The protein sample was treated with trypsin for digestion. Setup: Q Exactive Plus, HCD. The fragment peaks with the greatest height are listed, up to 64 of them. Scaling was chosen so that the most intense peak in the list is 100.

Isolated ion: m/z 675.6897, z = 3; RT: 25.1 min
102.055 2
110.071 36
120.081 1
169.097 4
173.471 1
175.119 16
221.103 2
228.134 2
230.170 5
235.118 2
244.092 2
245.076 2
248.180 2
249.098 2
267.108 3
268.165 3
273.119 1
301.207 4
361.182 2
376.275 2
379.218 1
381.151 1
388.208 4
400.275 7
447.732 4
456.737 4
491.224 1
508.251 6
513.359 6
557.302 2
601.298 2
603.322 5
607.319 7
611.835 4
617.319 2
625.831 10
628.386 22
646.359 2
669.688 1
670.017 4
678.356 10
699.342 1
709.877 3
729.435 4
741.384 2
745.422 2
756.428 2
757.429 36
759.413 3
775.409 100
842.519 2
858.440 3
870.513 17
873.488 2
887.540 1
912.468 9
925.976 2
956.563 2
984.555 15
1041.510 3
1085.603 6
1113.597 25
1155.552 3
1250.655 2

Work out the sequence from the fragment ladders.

Neutral mass 2024.047 Da (precursor m/z 675.6897, 3+).

y series from the C-terminal end, starting value H2O + H+ (19.018):
y1 175.119: +156.101 = R
y ion 361.182: +186.063 = a gap that fits W, or A + D, or E + G (order open)
y ion 508.251: +147.069 = F
y ion 607.319: +99.068 = V
y ion 678.356: +71.037 = A
y ion 775.409: +97.053 = P
y ion 912.468: +137.059 = H
y ion 1041.510: +129.042 = E
y ion 1155.552: +114.042 = N
From the final y ion to the full peptide (MH+): 869.50 = a gap of unknown composition

b ladder as read from the N-terminus, with a proton (1.007) as the base:
b1 301.207: +300.200 = A with the terminal +229.16
b2 400.275: +99.068 = V
b3 513.359: +113.084 = L/I
b4 628.386: +115.027 = D
b5 757.429: +129.043 = E
b6 870.513: +113.084 = L/I
b7 984.555: +114.042 = N
b8 1113.597: +129.042 = E
b9 1250.655: +137.058 = H

Partial sequence: [+229.1629]-AVLDELNEHPAVF<186.063>R. I and L are not distinguished.

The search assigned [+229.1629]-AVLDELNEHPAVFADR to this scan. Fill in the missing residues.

186.063 = AD (calculated 186.064)
The whole peptide comes to 2024.053 Da, against 2024.047 measured.

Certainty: 99%
Labelled peaks: 102.055 imm(E) | 110.071 imm(H) | 120.081 imm(F) | 169.097 int PA | 175.119 y1 | 228.134 int LN | 230.170 whole tag | 235.118 int HP | 244.092 int NE | 245.076 int DE | 249.098 int EH-H2O | 267.108 int EH | 268.165 int PAV | 273.119 y2-NH3 | 301.207 b1 | 361.182 y3 | 381.151 int NEH | 388.208 y7++ | 400.275 b2 | 447.732 y8-H2O++ | 456.737 y8++ | 491.224 y4-NH3 | 508.251 y4 | 513.359 b3 | 601.298 int PAVFAD | 607.319 y5 | 617.319 b9-NH3++ | 625.831 b9++ | 628.386 b4 | 669.688 parent-H2O+++ | 670.017 parent-NH3+++ | 678.356 y6 | 699.342 y12++ | 709.877 b11++ | 729.435 a5 | 757.429 b5 | 759.413 b12++ | 775.409 y7 | 842.519 a6 | 870.513 b6 | 912.468 y8 | 925.976 b15++ | 956.563 a7 | 984.555 b7 | 1041.510 y9 | 1085.603 a8 | 1113.597 b8 | 1155.552 y10 | 1250.655 b9